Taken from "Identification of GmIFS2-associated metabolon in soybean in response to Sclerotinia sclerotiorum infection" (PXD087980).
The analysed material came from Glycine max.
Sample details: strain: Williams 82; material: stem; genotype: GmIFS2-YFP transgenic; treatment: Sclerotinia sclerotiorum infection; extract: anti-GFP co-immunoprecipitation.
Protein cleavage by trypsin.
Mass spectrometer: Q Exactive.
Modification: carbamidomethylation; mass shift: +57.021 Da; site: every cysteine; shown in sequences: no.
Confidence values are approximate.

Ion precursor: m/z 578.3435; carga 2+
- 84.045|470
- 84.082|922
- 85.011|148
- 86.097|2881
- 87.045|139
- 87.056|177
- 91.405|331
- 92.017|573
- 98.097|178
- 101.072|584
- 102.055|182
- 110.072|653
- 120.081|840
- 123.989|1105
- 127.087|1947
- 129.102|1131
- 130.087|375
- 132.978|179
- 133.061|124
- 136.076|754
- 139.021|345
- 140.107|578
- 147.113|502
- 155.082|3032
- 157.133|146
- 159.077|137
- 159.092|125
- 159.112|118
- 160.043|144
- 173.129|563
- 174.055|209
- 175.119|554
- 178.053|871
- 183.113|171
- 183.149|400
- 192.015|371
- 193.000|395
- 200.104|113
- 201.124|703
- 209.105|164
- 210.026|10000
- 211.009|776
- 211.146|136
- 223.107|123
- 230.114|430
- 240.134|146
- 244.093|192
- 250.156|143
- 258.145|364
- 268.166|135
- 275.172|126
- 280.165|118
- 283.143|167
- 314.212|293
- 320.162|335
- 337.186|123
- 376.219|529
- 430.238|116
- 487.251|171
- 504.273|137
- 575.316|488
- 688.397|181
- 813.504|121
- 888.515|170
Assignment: GPLSLLAQTQK
Confidence: firm, 99%
Modified residues: none | Chemical formula: C51H90N14O16 | Theoretical neutral mass: 1154.6659 Da | Precursor mass error: +5.6 ppm | Share of listed intensity explained: 37% | Backbone bonds with an ion: 8 of 10 | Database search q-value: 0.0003 | Measured neutral mass: 1154.672 Da
Marked peaks:
- 84.045|470 = imm(Q-NH3)
- 84.082|922 = imm(K-NH3)
- 85.011|148 = n/a
- 86.097|2881 = imm(L/I)
- 87.045|139 = n/a
- 87.056|177 = n/a
- 91.405|331 = n/a
- 92.017|573 = n/a
- 98.097|178 = n/a
- 101.072|584 = imm(Q)
- 102.055|182 = n/a
- 110.072|653 = n/a
- 120.081|840 = n/a
- 123.989|1105 = n/a
- 127.087|1947 = a2
- 129.102|1131 = y1-H2O
- 130.087|375 = y1-NH3
- 132.978|179 = n/a
- 133.061|124 = n/a
- 136.076|754 = n/a
- 139.021|345 = n/a
- 140.107|578 = n/a
- 147.113|502 = y1
- 155.082|3032 = b2
- 157.133|146 = n/a
- 159.077|137 = n/a
- 159.092|125 = n/a
- 159.112|118 = n/a
- 160.043|144 = n/a
- 173.129|563 = n/a
- 174.055|209 = n/a
- 175.119|554 = n/a
- 178.053|871 = n/a
- 183.113|171 = n/a
- 183.149|400 = n/a
- 192.015|371 = n/a
- 193.000|395 = n/a
- 200.104|113 = n/a
- 201.124|703 = n/a
- 209.105|164 = n/a
- 210.026|10000 = n/a
- 211.009|776 = n/a
- 211.146|136 = n/a
- 223.107|123 = n/a
- 230.114|430 = n/a
- 240.134|146 = n/a
- 244.093|192 = n/a
- 250.156|143 = b3-H2O
- 258.145|364 = y2-NH3
- 268.166|135 = b3
- 275.172|126 = y2
- 280.165|118 = n/a
- 283.143|167 = n/a
- 314.212|293 = n/a
- 320.162|335 = n/a
- 337.186|123 = b4-H2O
- 376.219|529 = y3
- 430.238|116 = n/a
- 487.251|171 = y4-NH3
- 504.273|137 = y4
- 575.316|488 = y5
- 688.397|181 = y6
- 813.504|121 = n/a
- 888.515|170 = y8